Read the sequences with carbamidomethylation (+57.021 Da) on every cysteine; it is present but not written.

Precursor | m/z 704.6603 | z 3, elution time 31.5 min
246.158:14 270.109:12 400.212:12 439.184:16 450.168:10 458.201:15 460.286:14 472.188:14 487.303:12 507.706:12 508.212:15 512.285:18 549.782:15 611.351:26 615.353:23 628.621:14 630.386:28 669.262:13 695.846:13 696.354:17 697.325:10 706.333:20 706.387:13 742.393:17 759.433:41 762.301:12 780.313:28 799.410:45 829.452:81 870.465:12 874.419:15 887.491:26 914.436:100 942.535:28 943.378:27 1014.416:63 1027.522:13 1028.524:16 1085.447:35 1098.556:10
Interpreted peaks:
y4 512.29
y5 +V 611.35
y6 +M 742.39
y7 +G 799.41
y7++ 400.21
y8 +D 914.44
y9 +L 1027.52
y10 +A 1098.56
y10++ 549.78
y17+++ 628.62
b7 780.31
b8 +Y 943.38
b8++ 472.19
b9 +A 1014.42
b9++ 507.71
b10 +A 1085.45
b7-H2O 762.30
y9 isotope 1028.52
Call: VEHPDN[Deamidated]SYAALDGMVEHVK - 0.80 or other - 0.20
Neutral mass: 2110.959 Da

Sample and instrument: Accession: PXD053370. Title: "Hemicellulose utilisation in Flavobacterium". The sample was obtained from Flavobacterium sp. F52. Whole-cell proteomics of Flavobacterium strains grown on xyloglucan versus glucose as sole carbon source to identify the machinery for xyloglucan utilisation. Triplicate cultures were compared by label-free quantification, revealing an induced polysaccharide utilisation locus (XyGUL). Recorded for this sample: strain: DSM2064 (UW101); material: whole cells; medium: minimal A medium with xyloglucan. Digest: trypsin. The instrument was Orbitrap Fusion.